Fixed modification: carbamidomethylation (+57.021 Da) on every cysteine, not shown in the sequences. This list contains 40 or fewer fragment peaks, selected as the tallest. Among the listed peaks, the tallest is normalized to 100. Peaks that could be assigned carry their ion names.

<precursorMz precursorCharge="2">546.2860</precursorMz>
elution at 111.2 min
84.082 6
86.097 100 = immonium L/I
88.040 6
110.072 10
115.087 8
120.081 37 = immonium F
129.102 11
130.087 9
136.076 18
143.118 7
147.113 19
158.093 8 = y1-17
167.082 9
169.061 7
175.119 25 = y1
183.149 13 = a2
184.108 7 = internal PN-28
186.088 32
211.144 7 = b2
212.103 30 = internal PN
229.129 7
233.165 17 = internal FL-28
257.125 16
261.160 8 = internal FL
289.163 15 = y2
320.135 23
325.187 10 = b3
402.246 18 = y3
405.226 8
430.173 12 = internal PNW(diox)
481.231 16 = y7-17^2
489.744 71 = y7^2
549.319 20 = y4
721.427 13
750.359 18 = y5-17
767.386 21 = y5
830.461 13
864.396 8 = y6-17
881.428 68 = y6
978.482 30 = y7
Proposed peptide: IPNW(diox)FLNR (0.90)
Calculated monoisotopic mass: 1090.5560 Da
Mass error: +1.3 ppm
Intensity explained: 71%
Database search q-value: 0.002
Protein: Small ribosomal subunit protein uS13 (rps-18, O18240)
Position in protein: 79-86
Neutral mass: 1090.557 Da

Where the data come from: The study covers Caenorhabditis elegans and Homo sapiens. Proteins were subjected to digestion with trypsin. Spectra were recorded on Q Exactive HF using HCD fragmentation.